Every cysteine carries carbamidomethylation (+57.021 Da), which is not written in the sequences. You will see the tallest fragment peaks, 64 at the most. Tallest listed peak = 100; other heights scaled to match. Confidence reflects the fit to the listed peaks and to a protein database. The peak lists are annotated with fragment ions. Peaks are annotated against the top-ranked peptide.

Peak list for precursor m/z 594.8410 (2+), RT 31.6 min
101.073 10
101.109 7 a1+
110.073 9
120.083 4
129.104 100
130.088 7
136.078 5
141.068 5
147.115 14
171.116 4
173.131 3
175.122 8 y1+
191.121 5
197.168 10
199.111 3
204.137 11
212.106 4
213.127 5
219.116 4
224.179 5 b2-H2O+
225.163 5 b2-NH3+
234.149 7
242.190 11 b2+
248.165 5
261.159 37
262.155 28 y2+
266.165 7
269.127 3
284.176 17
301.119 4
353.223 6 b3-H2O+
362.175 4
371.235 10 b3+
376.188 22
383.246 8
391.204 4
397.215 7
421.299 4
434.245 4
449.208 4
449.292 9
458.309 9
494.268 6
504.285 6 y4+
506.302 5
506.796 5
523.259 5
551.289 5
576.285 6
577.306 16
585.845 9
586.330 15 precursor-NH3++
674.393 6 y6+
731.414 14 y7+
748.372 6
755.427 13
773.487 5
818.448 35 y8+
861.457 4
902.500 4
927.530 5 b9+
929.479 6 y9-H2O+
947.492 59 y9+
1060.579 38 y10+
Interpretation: KLESGGIIESR - 0.98
PTMs: none | Elemental formula: C50H89N15O18 | Bond coverage: 8 of 10 | Precursor neutral mass: 1187.667 Da

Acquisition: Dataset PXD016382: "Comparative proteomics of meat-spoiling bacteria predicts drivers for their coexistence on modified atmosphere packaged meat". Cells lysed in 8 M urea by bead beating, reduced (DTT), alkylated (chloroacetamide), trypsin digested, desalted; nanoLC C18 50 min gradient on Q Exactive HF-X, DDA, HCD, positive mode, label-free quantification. The sample: material: bacterial cells; medium: meat simulation medium; time: exponential growth phase. Peptides were generated by digestion with trypsin. Data were collected with HCD fragmentation on Q Exactive HF-X.